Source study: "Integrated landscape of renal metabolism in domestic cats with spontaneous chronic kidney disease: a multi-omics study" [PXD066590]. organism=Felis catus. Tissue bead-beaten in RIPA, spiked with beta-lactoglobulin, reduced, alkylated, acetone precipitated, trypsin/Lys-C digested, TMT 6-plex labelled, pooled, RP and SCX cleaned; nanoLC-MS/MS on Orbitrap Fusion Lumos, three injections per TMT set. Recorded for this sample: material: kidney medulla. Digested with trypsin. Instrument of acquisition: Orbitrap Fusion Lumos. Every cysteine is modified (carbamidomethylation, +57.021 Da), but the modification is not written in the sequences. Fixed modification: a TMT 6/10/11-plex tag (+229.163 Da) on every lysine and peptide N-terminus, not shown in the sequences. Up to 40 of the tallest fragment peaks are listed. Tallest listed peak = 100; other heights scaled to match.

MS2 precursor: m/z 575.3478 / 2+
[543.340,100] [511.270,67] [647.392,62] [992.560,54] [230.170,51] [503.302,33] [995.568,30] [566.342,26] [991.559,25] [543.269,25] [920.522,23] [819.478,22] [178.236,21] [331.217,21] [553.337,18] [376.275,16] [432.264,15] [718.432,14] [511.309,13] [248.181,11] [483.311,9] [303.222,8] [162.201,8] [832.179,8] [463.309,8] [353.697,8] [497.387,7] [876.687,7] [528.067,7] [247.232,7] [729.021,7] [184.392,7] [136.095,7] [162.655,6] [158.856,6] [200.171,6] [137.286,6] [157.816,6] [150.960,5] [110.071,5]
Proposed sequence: TTAPSSK - 0.99
Calculated mass: 1148.6807 Da | Error: +0.3 ppm | Cleavages seen: 5 of 6 | Protein: Calpastatin (CAST, A0ABI7WUM1) | Residues: 764-770 | Species: Felis catus | Residues the ladder does not order: P4-S5
Identified fragments:
230.170 cleaved tag
303.222 a1
331.217 b1
376.275 y1
432.264 b2
463.309 y2
503.302 b3
566.342 precursor-H2O++
647.392 y4
718.432 y5
819.478 y6